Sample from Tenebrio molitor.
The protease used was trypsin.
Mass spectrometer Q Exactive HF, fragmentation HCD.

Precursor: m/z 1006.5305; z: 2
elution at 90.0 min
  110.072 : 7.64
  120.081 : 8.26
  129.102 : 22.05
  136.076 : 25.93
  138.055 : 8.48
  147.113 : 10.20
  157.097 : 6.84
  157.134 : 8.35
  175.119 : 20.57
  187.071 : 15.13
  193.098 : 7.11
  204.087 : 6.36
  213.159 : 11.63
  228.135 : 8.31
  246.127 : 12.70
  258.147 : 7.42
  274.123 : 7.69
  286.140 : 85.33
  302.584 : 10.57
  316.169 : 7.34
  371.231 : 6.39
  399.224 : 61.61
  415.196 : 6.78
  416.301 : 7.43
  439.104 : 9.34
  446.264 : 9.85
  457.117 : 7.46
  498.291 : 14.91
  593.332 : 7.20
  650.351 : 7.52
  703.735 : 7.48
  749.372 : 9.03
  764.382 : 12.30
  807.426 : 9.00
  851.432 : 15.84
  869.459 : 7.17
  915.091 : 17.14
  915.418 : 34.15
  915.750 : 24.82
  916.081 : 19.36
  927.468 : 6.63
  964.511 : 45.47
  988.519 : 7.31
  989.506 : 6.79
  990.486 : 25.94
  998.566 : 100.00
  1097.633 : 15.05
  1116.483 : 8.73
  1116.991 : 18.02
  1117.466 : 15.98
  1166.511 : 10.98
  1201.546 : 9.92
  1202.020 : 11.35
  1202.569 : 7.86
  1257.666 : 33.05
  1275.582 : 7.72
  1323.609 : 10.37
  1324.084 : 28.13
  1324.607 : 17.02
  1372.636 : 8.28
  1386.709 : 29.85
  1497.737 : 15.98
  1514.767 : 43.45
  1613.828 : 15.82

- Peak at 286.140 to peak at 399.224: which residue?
  The two peaks differ by 113.084; this matches leucine or isoleucine (L/I), residue mass 113.084.

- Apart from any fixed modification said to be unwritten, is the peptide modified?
  Yes, record carbamidomethylation on C8.

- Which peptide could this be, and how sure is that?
  DAVLVQEC(+57.02)VPENLELKR, probability 99%

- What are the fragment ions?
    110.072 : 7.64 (?)
  120.081 : 8.26 (?)
  129.102 : 22.05 (?)
  136.076 : 25.93 (?)
  138.055 : 8.48 (?)
  147.113 : 10.20 (?)
  157.097 : 6.84 (?)
  157.134 : 8.35 (?)
  175.119 : 20.57 (y1)
  187.071 : 15.13 (b2)
  193.098 : 7.11 (?)
  204.087 : 6.36 (?)
  213.159 : 11.63 (int VL)
  228.135 : 8.31 (int VQ)
  246.127 : 12.70 (?)
  258.147 : 7.42 (a3)
  274.123 : 7.69 (?)
  286.140 : 85.33 (b3)
  302.584 : 10.57 (?)
  316.169 : 7.34 (?)
  371.231 : 6.39 (a4)
  399.224 : 61.61 (b4)
  415.196 : 6.78 (?)
  416.301 : 7.43 (y3)
  439.104 : 9.34 (?)
  446.264 : 9.85 (?)
  457.117 : 7.46 (?)
  498.291 : 14.91 (b5)
  593.332 : 7.20 (?)
  650.351 : 7.52 (?)
  703.735 : 7.48 (?)
  749.372 : 9.03 (y12-NH3²⁺)
  764.382 : 12.30 (?)
  807.426 : 9.00 (y13²⁺)
  851.432 : 15.84 (?)
  869.459 : 7.17 (?)
  915.091 : 17.14 (?)
  915.418 : 34.15 (b8)
  915.750 : 24.82 (?)
  916.081 : 19.36 (?)
  927.468 : 6.63 (?)
  964.511 : 45.47 (?)
  988.519 : 7.31 (?)
  989.506 : 6.79 (?)
  990.486 : 25.94 (?)
  998.566 : 100.00 (y8)
  1097.633 : 15.05 (y9)
  1116.483 : 8.73 (?)
  1116.991 : 18.02 (?)
  1117.466 : 15.98 (?)
  1166.511 : 10.98 (?)
  1201.546 : 9.92 (?)
  1202.020 : 11.35 (?)
  1202.569 : 7.86 (?)
  1257.666 : 33.05 (y10)
  1275.582 : 7.72 (?)
  1323.609 : 10.37 (?)
  1324.084 : 28.13 (?)
  1324.607 : 17.02 (?)
  1372.636 : 8.28 (?)
  1386.709 : 29.85 (y11)
  1497.737 : 15.98 (y12-NH3)
  1514.767 : 43.45 (y12)
  1613.828 : 15.82 (y13)